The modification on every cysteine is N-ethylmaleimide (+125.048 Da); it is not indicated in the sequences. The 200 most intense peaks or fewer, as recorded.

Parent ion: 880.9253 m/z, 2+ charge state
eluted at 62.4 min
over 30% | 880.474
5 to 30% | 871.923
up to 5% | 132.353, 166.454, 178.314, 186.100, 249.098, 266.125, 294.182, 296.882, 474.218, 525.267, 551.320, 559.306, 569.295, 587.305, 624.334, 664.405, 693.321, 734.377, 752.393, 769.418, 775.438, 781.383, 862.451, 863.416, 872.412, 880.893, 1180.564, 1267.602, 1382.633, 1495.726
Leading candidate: QHLDSFEEGLTSLER, very likely, 90%
Mass error: -0.9 ppm
Backbone bonds with an ion: 5 of 14
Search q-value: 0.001
Order taken from the database: Q1-H2, F6-E8, G9-R15
Peak labels:
249.10 → b2-17
266.13 → b2
587.31 → y5-18
775.44 → y7
871.92 → precursor-18^2
872.41 → precursor-17^2
1180.56 → y10
1267.60 → y11
1382.63 → y12
1495.73 → y13

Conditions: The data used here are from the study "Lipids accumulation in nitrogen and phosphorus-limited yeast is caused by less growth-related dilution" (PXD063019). Species in the dataset: Yarrowia lipolytica and Rhodotorula toruloides. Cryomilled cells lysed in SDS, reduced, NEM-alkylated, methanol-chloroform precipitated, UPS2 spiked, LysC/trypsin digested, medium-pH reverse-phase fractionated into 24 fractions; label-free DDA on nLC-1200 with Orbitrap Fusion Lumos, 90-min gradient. The sample: strain: IFO0880; material: cells; method: label-free data-dependent acquisition, Orbitrap Fusion Lumos. Digestion was done with trypsin. The method of fragmentation was HCD.